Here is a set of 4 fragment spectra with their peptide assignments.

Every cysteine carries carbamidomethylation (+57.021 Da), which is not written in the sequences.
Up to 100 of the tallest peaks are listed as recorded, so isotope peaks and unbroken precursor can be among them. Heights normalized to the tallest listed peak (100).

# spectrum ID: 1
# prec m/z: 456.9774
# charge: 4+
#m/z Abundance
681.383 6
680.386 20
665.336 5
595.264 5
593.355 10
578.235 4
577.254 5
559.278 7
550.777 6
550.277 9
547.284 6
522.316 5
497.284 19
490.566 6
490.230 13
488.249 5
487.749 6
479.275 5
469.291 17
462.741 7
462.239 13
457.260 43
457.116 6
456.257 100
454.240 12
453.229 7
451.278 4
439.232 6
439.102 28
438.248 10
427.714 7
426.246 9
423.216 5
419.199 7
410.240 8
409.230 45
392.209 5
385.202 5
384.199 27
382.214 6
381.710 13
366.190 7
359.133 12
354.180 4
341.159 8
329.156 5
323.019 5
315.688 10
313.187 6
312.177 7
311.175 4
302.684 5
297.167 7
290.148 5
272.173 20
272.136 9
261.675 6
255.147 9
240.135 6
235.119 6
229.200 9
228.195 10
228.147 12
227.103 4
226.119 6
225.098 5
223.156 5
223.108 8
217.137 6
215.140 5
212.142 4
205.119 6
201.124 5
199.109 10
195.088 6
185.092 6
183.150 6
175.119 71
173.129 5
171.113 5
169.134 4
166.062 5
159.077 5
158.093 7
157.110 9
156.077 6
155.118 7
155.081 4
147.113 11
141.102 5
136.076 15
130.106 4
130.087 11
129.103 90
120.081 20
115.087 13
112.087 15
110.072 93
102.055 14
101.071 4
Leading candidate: RAS[Phospho]SLIENGHSAIPHR
Reliability: 85%
Alternative assignments: RASS[Phospho]LIENGHSAIPHR (confidence 15%)
The doubt is over which residue is modified.
Calculated mass: 1823.8792 Da
Matched intensity: 35%
Cleavages seen: 10 of 15
Annotation for the first candidate:
- 175.119: y1
- 312.177: y2
- 409.230: y3
- 205.119: y3++
- 522.316: y4
- 593.355: y5
- 680.386: y6
- 559.278: y10++
- 228.147: b2
- 595.264: b5
- 419.199: b7++
- 157.110: y1-H2O
- 158.093: y1-NH3
- 392.209: y3-NH3
- 550.277: y10-H2O++
- 297.167: b3-H3PO4
- 384.199: b4-H3PO4
- 497.284: b5-H3PO4
- 577.254: b5-H2O
- 578.235: b5-NH3
- 102.055: Imm-E
- 110.072: Imm-H
- 112.087: Imm-R-NH3
- 385.202: b4-H3PO4 M+1
- 550.777: y10-H2O++ M+1
- 681.383: y6 M+1

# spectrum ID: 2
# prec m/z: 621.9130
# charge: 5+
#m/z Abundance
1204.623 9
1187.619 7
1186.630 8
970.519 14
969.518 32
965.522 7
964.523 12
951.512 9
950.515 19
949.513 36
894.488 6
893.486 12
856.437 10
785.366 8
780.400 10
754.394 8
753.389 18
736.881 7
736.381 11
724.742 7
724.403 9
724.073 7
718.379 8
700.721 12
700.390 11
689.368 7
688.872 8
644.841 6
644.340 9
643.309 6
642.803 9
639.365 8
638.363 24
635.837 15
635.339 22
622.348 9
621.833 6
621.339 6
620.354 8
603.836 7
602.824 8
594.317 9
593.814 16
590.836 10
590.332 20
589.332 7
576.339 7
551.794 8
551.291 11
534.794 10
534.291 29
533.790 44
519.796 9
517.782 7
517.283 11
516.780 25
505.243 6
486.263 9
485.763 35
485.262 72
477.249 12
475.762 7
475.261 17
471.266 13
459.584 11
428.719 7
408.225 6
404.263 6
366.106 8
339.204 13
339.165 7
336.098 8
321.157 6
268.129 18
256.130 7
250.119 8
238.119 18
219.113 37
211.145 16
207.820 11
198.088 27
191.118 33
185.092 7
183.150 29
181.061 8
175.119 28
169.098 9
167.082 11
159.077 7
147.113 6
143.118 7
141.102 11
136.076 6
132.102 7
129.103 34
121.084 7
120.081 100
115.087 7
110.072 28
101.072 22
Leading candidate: KLGHSEFGLPIQSAAPSTPGT[Phospho]PVDSTFKR
Reliability: 98%
Calculated mass: 3104.5332 Da
Matched intensity: 63%
Cleavages seen: 10 of 28
Annotation:
- 175.119: y1
- 638.363: y5
- 753.389: y6
- 949.513: y8
- 475.261: y8++
- 642.803: y11++
- 785.366: y14++
- 856.437: b8
- 428.719: b8++
- 969.518: b9
- 485.262: b9++
- 533.790: b10++
- 590.332: b11++
- 516.780: y9-H3PO4++
- 1186.630: y11-H3PO4
- 593.814: y11-H3PO4++
- 644.340: y12-H3PO4++
- 736.381: y14-H3PO4++
- 141.102: b3-H2O++
- 688.872: b13-H2O++
- 159.077: int(SA)
- 167.082: int(PS-H2O)
- 169.098: int(AP)
- 183.150: int(LP-CO)
- 185.092: int(PS)
- 211.145: int(LP)
- 238.119: int(APS-H2O)
- 256.130: int(APS)
- 336.098: int(PGT[Phospho])
- 339.204: int(PIQ)
- 101.072: Imm-Q
- 110.072: Imm-H
- 120.081: Imm-F
- 121.084: Imm-F M+1
- 475.762: y8++ M+1
- 485.763: b9++ M+1
- 486.263: b9++ M+2
- 517.283: y9-H3PO4++ M+1
- 517.782: y9-H3PO4++ M+2
- 534.291: b10++ M+1
- 534.794: b10++ M+2
- 590.836: b11++ M+1
- 594.317: y11-H3PO4++ M+1
- 639.365: y5 M+1
- 643.309: y11++ M+1
- 644.841: y12-H3PO4++ M+1
- 689.368: b13-H2O++ M+1
- 736.881: y14-H3PO4++ M+1
- 754.394: y6 M+1
- 950.515: y8 M+1
- 951.512: y8 M+2
- 970.519: b9 M+1

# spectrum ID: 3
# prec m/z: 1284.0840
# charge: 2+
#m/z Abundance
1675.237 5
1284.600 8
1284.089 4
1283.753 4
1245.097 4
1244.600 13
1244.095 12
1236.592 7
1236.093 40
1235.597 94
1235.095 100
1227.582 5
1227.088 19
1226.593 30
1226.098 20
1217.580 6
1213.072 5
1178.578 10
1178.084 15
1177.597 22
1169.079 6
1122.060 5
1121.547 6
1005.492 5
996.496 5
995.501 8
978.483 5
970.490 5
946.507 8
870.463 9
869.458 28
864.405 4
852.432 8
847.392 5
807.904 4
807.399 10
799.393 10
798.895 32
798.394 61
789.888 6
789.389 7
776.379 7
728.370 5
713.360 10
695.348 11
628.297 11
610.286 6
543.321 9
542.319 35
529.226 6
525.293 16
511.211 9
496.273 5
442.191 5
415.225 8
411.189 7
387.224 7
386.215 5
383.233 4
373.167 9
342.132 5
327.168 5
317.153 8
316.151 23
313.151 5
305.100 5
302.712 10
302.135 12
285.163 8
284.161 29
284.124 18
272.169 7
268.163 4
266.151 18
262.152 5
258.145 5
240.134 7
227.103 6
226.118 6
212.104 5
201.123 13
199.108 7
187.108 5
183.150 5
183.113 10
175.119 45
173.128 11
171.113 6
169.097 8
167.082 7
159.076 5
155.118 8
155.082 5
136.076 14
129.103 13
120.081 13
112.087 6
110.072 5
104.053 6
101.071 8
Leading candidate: DSVASSVLDTLQEEGS[Phospho]PTEPNRR
Reliability: 98%
Calculated mass: 2566.1548 Da
Matched intensity: 55%
Cleavages seen: 5 of 22
Annotation:
- 175.119: y1
- 542.319: y4
- 869.458: y7
- 302.135: b3
- 373.167: b4
- 525.293: y4-NH3
- 852.432: y7-NH3
- 995.501: y9-H3PO4
- 798.394: y14-H3PO4++
- 1005.492: y18-H3PO4++
- 284.124: b3-H2O
- 442.191: b5-H2O
- 529.226: b6-H2O
- 628.297: b7-H2O
- 1235.095: p-H3PO4++
- 1284.089: p++
- 159.076: int(AS)
- 169.097: int(SV-H2O)
- 171.113: int(VA)
- 187.108: int(SV)
- 199.108: int(PT)
- 212.104: int(PN)
- 227.103: int(EP)
- 240.134: int(SVA-H2O)
- 258.145: int(SVA)
- 387.224: int(SSVL)
- 695.348: int(PTEPNR)
- 101.071: Imm-Q
- 112.087: Imm-R-NH3
- 543.321: y4 M+1
- 798.895: y14-H3PO4++ M+1
- 799.393: y14-H3PO4++ M+2
- 870.463: y7 M+1
- 996.496: y9-H3PO4 M+1
- 1235.597: p-H3PO4++ M+1
- 1236.093: p-H3PO4++ M+2
- 1236.592: p-H3PO4++ M+3
- 1284.600: p++ M+1

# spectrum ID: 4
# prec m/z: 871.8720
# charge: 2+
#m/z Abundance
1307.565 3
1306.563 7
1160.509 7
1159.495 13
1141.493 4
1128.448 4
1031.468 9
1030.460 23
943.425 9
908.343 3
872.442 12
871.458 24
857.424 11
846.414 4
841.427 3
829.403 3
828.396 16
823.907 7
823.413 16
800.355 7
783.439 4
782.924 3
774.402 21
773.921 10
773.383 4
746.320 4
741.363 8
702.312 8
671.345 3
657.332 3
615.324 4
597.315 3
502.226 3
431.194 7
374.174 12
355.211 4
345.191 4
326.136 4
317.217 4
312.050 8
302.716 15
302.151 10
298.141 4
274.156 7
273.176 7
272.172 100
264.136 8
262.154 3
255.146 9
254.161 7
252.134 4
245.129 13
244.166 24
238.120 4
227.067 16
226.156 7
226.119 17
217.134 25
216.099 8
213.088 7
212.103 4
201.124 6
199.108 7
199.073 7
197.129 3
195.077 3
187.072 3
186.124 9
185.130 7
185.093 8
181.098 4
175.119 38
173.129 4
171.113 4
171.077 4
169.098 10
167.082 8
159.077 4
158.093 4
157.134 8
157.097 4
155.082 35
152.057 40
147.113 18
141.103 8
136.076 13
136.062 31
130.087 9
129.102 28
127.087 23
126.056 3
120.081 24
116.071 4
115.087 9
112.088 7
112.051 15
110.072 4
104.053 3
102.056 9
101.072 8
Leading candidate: LAGPFESDSGSGNAT[Phospho]PR
Reliability: 90%
Calculated mass: 1741.7309 Da
Matched intensity: 36%
Cleavages seen: 4 of 16
Annotation:
- 175.119: y1
- 272.172: y2
- 1128.448: y11
- 185.130: b2
- 615.324: b6
- 158.093: y1-NH3
- 254.161: y2-H2O
- 255.146: y2-NH3
- 355.211: y3-H3PO4
- 741.363: y8-H3PO4
- 828.396: y9-H3PO4
- 1159.495: y12-H3PO4
- 1306.563: y13-H3PO4
- 702.312: y14-H3PO4++
- 597.315: b6-H2O
- 943.425: b10-H2O
- 1030.460: b11-H2O
- 157.134: a2
- 226.119: int(AGP)
- 302.151: int(GPF)
- 374.174: int(PFE)
- 431.194: int(GPFE)
- 102.056: Imm-E
- 112.088: Imm-R-NH3
- 120.081: Imm-F
- 273.176: y2 M+1
- 829.403: y9-H3PO4 M+1
- 1031.468: b11-H2O M+1
- 1307.565: y13-H3PO4 M+1

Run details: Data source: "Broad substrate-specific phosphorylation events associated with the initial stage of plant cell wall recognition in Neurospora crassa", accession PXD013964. Origin (species): Neurospora crassa. Experimental condition: strain: FGSC 2489; genotype: wild type; medium: Vogel's salts, pre-grown on 2% sucrose; treatment: glucomannodextrins; dose: 2 mM; time: 2 minute; extract: IMAC phosphopeptide enrichment. The digesting enzyme was trypsin. Spectra were acquired on Q Exactive.